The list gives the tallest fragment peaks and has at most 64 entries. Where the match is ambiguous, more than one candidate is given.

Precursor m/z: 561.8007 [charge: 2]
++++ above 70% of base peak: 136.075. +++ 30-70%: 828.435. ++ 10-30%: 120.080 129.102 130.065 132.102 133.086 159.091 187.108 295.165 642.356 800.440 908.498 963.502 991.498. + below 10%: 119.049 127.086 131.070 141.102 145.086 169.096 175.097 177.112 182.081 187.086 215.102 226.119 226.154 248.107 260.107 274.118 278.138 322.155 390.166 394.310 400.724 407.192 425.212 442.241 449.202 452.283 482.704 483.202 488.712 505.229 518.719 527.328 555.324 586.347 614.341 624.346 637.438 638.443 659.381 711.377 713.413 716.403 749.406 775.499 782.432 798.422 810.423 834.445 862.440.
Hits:
1. DVARISWYL (confidence 99%)
Chemical formula: C53H79N13O14 | Theoretical neutral mass: 1121.5869 Da | Explained intensity: 65% | Organism: Homo sapiens | Measured neutral mass: 1121.587 Da | Order taken from the database: D1-V2, A3-R4
Peak labels:
mz,ion
132.10,y1
136.08,Y immonium
159.09,W immonium
187.11,a2
215.10,b2
274.12,internal SW
295.17,y2
425.21,b4-NH3
442.24,b4
527.33,a5
555.32,b5
624.35,b6-H2O
642.36,b6
800.44,a7
810.42,b7-H2O
828.44,b7
908.50,y7
963.50,a8
991.50,b8

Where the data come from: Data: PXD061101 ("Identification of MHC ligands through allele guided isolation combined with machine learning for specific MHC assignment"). The sample was obtained from Homo sapiens. These are peptides measured without any protease digest. For these measurements the instrument was Q Exactive and fragmentation was done by HCD.